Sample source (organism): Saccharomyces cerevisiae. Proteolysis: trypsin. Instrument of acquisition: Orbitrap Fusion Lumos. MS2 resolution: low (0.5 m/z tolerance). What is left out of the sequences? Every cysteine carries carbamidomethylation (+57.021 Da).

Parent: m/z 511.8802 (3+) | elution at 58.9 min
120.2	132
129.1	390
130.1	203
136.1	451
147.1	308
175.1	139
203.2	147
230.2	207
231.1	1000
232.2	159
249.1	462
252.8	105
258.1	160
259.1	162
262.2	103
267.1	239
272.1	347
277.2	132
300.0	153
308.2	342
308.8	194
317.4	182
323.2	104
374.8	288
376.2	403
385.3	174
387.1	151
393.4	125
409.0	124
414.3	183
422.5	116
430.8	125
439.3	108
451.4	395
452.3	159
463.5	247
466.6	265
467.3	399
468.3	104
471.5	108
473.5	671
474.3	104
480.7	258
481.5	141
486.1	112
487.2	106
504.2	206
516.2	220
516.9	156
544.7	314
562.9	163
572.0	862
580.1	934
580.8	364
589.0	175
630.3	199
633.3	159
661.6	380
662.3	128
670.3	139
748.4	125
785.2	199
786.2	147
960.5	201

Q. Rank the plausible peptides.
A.
* QFEVS(+79.97)DDEKNDK (99%)

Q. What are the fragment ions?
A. imm(F) at 120.2, y_1-H2O+ at 129.1, y_1+ at 147.1, y_4++ or b_4++ at 252.8, b_2-H2O+ at 258.1, b_2-NH3+ at 259.1, y_2+ at 262.2, y_6++ at 374.8, y_3+ at 376.2, b_3-H2O+ at 387.1, b_7++ at 451.4, b_8-H3PO4++ or y_8-H3PO4++ at 466.6, b_4-H2O+ or y_4-H2O+ at 486.1, y_4+ or b_4+ at 504.2, b_9++ at 580.1, y_5+ at 633.3, y_6+ at 748.4

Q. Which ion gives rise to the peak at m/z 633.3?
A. The peak at m/z 633.3 is the ion y_5+, which here means the last 5 residues (EKNDK), charge 1+.

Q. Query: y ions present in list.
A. y1, y2, y3, y5 and y6.